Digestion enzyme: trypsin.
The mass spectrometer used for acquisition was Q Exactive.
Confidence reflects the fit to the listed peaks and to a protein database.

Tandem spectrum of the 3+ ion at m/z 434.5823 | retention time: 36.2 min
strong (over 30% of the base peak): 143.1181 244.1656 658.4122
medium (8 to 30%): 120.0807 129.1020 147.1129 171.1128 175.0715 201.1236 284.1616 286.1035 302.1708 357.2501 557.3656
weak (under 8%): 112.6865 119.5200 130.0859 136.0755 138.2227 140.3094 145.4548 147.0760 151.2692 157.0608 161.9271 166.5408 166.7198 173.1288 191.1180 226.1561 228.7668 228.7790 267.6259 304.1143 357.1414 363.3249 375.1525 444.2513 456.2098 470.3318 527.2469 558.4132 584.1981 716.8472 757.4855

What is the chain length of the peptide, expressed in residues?
It has 13 residues.

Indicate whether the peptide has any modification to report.
No reportable modification.

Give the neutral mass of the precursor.
1300.725 Da [(m/z − 1.00728) × 3].

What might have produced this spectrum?
GLSSEAVTSLLPK
Posterior probability: 99%

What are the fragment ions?
- 147.1129: y1
- 244.1656: y2
- 357.2501: y3
- 470.3318: y4
- 557.3656: y5
- 658.4122: y6
- 757.4855: y7
- 171.1128: b2
- 129.1020: y1-H2O
- 130.0859: y1-NH3
- 226.1561: y2-H2O
- 456.2098: b5-H2O
- 527.2469: b6-H2O
- 143.1181: a2
- 147.0760: int. SS-CO
- 157.0608: int. SS-H2O
- 173.1288: int. LS-CO
- 175.0715: int. SS
- 201.1236: int. LS
- 284.1616: int. TSL-H2O
- 286.1035: int. SSE-H2O
- 302.1708: int. TSL
- 304.1143: int. SSE
- 375.1525: int. SSEA

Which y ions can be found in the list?
y1, y2, y3, y4, y5, y6 and y7.

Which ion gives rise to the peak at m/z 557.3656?
That's y5 at m/z 557.3656, in other words the last 5 residues (SLLPK), charge 1+.

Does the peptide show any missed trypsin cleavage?
It has none.

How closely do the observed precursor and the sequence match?
The m/z calculates to 434.5819, so the error is +1.0 ppm.